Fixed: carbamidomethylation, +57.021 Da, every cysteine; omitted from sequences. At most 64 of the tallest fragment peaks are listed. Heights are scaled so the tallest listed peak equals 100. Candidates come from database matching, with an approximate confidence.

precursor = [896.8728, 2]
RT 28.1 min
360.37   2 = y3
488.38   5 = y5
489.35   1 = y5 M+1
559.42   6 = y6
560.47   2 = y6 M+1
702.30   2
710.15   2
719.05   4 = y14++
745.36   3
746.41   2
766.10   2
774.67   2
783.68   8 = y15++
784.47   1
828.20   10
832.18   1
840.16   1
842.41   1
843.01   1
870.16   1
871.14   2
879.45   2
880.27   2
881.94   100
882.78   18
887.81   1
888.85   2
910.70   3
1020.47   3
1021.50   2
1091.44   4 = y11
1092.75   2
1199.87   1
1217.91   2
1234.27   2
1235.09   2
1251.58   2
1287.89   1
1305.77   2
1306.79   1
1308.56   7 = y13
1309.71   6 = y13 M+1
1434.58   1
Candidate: NIEQGCADCGEAGAGQR
Assignment confidence: firm
Calculated mass: 1791.7264 Da; Error: +2.6 ppm; Cleavages seen: 7 of 16; Protein: IMPACT family member YDL177C (YDL177C, Q12257); Neutral mass: 1791.731 Da

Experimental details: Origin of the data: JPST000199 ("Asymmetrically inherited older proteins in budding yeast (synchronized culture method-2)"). This one is from Saccharomyces cerevisiae. Sample conditions: run type: fraction series; material: daughter cells; time: one synchronized cell cycle from virgin G1 cells; fraction: 2. Digestion protease: trypsin. The mass spectrometer was LTQ Orbitrap. Fragment masses are of low resolution, good to about 0.5 m/z.